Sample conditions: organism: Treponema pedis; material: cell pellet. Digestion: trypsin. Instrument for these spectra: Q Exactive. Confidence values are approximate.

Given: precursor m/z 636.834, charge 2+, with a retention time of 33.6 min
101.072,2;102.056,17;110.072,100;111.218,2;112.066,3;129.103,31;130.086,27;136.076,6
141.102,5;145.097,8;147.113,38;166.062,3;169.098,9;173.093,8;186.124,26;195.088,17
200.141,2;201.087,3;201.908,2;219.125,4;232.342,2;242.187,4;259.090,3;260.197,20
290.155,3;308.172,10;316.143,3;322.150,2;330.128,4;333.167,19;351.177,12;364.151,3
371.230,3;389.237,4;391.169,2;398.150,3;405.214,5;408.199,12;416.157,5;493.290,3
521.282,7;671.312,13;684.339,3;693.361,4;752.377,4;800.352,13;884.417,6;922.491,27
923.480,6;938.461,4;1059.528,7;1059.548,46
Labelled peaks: y1 (147.113) | y2 (260.197) | y3 (389.237) | y6 (752.377) | y8 (922.491) | y9 (1059.548) | b3 (351.177) | b4 (408.199) | b5 (521.282) | b6 (684.339) | b8 (884.417) | y1-H2O (129.103) | y1-NH3 (130.086) | y2-H2O (242.187) | y3-H2O (371.230) | b3-H2O (333.167) | b4-NH3 (391.169) | a2 (186.124) | a5 (493.290) | internal AE-CO (173.093) | internal HG (195.088) | internal AE (201.087) | internal EE (259.090) | internal HGI (308.172) | internal AEE (330.128) | internal YAE (364.151) | internal GIYA (405.214) | immonium E (102.056) | immonium H (110.072) | immonium Y (136.076)
First choice: NVHGIYAEELK
Estimated confidence: 0.99
Mods: none; Chemical formula: C57H89N15O18; Calculated monoisotopic mass: 1271.6510 Da; Intensity explained: 82%; Backbone bonds with an ion: 8 of 10; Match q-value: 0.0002; Precursor neutral mass: 1271.653 Da